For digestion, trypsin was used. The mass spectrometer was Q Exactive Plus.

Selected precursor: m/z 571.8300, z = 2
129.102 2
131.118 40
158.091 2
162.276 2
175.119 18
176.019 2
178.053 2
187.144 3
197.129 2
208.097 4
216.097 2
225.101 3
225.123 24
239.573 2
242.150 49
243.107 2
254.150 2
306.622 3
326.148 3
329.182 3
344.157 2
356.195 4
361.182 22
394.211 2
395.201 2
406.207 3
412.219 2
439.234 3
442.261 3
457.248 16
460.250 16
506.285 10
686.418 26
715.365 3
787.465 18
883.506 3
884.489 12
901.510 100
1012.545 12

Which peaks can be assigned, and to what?
901.51: y(8)
242.15: b(2)
686.42: y(6)
225.12: b(2)-NH3
361.18: y(3)
175.12: y(1)
787.47: y(7)
460.25: y(4)
1012.55: y(9)-NH3
884.49: y(8)-NH3
506.29: y(9)-H2O++
356.20: b(3)
883.51: y(8)-H2O
329.18: internal NTI
439.23: b(4)-H2O
442.26: y(8)-H2O++
216.10: internal NT
243.11: internal QN
344.16: y(3)-NH3
158.09: y(1)-NH3

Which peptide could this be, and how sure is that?
LQNTILVGER
Chance of being right: 0.99

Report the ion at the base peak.
m/z 901.510 is assigned as y(8), that is, the last 8 residues (NTILVGER), charge 1+.

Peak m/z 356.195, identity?
The m/z 356.195 peak is b(3), meaning the first 3 residues (LQN), charge 1+.